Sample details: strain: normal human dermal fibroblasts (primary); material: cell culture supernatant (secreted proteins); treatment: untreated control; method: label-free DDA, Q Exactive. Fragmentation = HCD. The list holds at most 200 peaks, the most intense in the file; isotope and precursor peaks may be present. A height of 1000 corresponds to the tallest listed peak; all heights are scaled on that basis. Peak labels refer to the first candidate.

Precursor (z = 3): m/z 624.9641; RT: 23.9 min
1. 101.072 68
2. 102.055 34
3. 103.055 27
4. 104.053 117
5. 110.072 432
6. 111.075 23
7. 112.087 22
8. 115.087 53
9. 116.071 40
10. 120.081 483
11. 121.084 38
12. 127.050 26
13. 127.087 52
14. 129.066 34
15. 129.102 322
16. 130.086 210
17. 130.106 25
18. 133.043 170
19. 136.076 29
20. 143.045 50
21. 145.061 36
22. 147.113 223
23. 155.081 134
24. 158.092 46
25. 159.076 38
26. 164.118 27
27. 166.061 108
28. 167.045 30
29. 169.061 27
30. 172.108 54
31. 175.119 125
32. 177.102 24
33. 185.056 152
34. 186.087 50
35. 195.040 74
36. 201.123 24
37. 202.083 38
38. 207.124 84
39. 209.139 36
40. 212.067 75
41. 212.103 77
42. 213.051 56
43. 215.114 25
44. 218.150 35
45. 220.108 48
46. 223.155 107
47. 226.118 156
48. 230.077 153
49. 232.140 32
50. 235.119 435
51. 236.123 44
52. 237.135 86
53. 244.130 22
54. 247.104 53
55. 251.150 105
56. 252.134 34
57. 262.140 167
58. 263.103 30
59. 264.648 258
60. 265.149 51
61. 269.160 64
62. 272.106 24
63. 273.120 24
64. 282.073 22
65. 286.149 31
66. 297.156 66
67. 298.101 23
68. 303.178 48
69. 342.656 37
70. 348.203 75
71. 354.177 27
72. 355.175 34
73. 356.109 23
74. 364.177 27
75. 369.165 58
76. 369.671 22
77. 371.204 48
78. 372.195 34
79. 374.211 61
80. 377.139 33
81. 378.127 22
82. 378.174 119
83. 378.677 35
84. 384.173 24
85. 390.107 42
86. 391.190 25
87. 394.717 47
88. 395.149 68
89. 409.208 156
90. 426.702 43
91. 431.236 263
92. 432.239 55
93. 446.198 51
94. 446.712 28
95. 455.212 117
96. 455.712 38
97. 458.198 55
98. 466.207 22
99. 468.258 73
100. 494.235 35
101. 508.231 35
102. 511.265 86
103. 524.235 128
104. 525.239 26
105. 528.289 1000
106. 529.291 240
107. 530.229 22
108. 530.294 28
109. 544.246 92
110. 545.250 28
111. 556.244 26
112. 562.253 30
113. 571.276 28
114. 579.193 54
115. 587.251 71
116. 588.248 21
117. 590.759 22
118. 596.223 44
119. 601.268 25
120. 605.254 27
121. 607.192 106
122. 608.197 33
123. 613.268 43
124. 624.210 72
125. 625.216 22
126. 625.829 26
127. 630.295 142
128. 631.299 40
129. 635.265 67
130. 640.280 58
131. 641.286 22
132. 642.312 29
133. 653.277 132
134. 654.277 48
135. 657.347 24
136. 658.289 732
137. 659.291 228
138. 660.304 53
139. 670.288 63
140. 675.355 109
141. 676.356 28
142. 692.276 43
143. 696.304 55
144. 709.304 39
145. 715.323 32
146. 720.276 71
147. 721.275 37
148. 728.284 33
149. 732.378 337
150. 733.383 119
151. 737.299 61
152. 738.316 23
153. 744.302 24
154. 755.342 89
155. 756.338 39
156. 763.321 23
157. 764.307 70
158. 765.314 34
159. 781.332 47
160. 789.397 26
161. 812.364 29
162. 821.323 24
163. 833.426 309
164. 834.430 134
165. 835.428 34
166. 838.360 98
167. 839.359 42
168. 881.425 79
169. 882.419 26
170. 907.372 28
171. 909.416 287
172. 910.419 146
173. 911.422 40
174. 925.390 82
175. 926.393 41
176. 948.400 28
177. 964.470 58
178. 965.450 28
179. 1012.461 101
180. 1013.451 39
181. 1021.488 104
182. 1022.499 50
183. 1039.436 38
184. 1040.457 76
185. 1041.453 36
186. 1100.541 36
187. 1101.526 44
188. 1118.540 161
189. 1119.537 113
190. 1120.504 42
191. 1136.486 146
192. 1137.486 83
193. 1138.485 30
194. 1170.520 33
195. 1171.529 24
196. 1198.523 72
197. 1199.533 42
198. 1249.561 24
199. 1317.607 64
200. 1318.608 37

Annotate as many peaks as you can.
175.12 is y1, 232.14 is y2, 303.18 is y3, 374.21 is y4, 431.24 is y5, 528.29 is y6, 264.65 is y6 2+, 675.36 is y7, 732.38 is y8, 833.43 is y9, 964.47 is y10, 1021.49 is y11, 1118.54 is y12, 129.07 is b2, 372.20 is b4, 215.11 is b5 2+, 544.25 is b6, 601.27 is b7, 658.29 is b8, 755.34 is b9, 378.17 is b9 2+, 426.70 is b10 2+, 909.42 is b11, 455.21 is b11 2+, 1040.46 is b12, 1198.52 is b14, 158.09 is y1-NH3, 286.15 is y3-NH3, 511.27 is y6-NH3, 355.18 is b4-NH3, 640.28 is b8-H2O, 738.32 is b9-NH3, 562.25 is b13-H2O 2+, 590.76 is b14-H2O 2+, 812.36 is b19-H2O 2+, 101.07 is a2, 630.30 is a8, 881.43 is a11, 1012.46 is a12, 127.05 is int. GS-H2O, 127.09 is int. GP-CO, 145.06 is int. GS, 155.08 is int. GP, 159.08 is int. TG, 212.10 is int. GGP, 226.12 is int. PGA, 230.08 is int. GDG, 252.13 is int. GPP, 297.16 is int. PGAA, 354.18 is int. PGAAG, 104.05 is imm. M, 112.09 is imm. R-NH3, 120.08 is imm. F, 121.08 is imm. F isotope, 265.15 is y6 2+ isotope, 378.68 is b9 2+ isotope, 432.24 is y5 isotope, 455.71 is b11 2+ isotope, 529.29 is y6 isotope, 530.29 is y6 2nd isotope, 545.25 is b6 isotope, 631.30 is a8 isotope, 641.29 is b8-H2O isotope, 659.29 is b8 isotope, 676.36 is y7 isotope, 733.38 is y8 isotope, 834.43 is y9 isotope, 835.43 is y9 2nd isotope, 910.42 is b11 isotope, 911.42 is b11 2nd isotope, 1022.50 is y11 isotope, 1041.45 is b12 isotope, 1119.54 is y12 isotope, 1199.53 is b14 isotope

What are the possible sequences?
1. AGSRGDGGPPGMTGFPGAAGR 99%

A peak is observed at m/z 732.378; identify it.
m/z 732.378, ion y8, the last 8 residues (GFPGAAGR), charge 1+.

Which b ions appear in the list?
b2, b4, b5, b6, b7, b8, b9, b10, b11, b12 and b14.